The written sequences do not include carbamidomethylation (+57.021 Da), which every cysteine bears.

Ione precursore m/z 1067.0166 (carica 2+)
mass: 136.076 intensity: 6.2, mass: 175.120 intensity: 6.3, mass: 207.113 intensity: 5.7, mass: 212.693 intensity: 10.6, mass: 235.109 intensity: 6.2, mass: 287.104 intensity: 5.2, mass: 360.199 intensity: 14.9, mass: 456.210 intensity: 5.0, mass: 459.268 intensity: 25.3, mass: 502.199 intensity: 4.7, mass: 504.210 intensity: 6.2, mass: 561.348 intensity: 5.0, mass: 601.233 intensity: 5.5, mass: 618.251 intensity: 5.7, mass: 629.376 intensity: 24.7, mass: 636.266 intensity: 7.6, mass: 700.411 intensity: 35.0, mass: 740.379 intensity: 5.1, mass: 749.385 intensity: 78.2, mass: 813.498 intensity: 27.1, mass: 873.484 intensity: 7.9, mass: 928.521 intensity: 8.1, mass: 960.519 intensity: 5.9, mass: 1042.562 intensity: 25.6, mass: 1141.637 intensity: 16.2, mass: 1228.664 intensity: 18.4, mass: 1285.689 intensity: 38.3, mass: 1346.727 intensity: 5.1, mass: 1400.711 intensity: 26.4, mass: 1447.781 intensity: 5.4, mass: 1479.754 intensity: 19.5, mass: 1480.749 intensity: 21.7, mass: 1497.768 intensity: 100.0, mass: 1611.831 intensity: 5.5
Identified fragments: 175.120: y(1); 360.199: y(3); 459.268: y(4); 629.376: y(6); 700.411: y(7); 813.498: y(8); 928.521: y(9); 1042.562: y(10); 1141.637: y(11); 1228.664: y(12); 1285.689: y(13); 1400.711: y(14); 1497.768: y(15); 749.385: y(15)^2; 1611.831: y(16); 235.109: b(2); 636.266: b(6); 1479.754: y(15)-H2O; 1480.749: y(15)-NH3; 740.379: y(15)-H2O^2; 504.210: b(5)-H2O; 618.251: b(6)-H2O; 207.113: a(2); 456.210: internal-PN[Deamidated]GSV; 136.076: imm(Y)
Match: YAEGTNPN[Deamidated]GSVNDIAGIVNAR
Estimated confidence: high
Modifications: deamidation on N8 | Molecular formula: C89H141N27O34 | Calculated mass: 2132.0134 Da | Matched intensity: 91% | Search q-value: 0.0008 | Source protein: Phosphoribosylformylglycinamidine synthase subunit PurQ (purQ, Q57DR5) | Organism: Brucella abortus | Measured neutral mass: 2132.019 Da | Order not fixed by the main ion series: Y1-A2, E3-T5, G16-I17, N19-A20

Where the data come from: The sample was sourced from Brucella abortus. Conditions of this sample: strain: 104-M; material: cells. For digestion, trypsin was used. MS/MS acquired on Q Exactive.